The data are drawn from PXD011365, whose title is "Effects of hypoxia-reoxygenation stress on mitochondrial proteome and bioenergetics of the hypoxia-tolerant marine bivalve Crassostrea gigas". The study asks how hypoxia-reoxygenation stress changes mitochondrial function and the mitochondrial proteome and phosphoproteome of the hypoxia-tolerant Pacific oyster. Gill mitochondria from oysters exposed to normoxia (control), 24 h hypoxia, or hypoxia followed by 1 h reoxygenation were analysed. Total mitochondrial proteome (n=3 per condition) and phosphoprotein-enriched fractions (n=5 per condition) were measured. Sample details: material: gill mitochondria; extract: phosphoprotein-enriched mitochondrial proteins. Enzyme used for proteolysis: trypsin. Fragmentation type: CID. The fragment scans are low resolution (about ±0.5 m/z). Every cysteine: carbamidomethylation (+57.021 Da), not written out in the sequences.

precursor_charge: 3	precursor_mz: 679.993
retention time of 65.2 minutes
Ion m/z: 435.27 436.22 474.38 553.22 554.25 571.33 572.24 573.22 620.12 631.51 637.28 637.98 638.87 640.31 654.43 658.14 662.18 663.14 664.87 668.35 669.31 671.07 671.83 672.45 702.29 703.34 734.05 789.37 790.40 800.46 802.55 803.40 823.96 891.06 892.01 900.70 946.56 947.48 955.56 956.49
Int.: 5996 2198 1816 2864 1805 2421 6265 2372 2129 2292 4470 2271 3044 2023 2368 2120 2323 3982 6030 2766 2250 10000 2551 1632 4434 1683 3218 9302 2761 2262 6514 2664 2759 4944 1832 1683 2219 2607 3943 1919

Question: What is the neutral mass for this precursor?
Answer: 2036.957 Da, the result of (m/z minus 1.00728) times 3.

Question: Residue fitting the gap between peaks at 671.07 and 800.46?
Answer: Difference 129.39, in line with glutamate (E) (residue mass 129.04).

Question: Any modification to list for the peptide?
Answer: No, none.

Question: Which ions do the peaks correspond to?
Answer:
435.27	y3
436.22	y3 M+1
474.38	y7++
572.24	y4
573.22	y4 M+1
620.12	b11++
638.87	y10++
654.43	y5-NH3
671.07	y5
734.05	b13++
800.46	y6
802.55	b14++
891.06	y15++
947.48	y7
955.56	y16++

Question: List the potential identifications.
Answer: KEGGKFDAEEFEVHPYR
Chance of being right: 0.99

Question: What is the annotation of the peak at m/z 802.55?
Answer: Ion: b14++. m/z: 802.55. Corresponds to the first 14 residues (KEGGKFDAEEFEVH), charge 2+.

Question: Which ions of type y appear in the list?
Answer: y3, y4, y5, y6, y7, y10, y15 and y16.